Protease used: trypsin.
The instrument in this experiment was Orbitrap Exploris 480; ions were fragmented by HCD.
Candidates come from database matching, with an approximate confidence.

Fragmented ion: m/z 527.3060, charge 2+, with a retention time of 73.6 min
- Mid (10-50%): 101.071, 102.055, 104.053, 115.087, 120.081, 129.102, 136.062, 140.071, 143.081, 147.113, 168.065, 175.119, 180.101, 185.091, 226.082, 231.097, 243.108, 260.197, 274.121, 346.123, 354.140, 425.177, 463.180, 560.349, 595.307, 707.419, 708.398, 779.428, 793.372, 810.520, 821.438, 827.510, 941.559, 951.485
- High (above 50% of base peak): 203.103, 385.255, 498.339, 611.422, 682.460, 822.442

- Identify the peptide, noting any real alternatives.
  1. ENQAILPLR: 0.99

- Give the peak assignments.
  101.071 (Q immonium), 102.055 (a1), 175.119 (y1), 226.082 (b2-H2O), 354.140 (b3-H2O), 385.255 (y3), 425.177 (b4-H2O), 498.339 (y4), 611.422 (y5), 682.460 (y6), 810.520 (y7)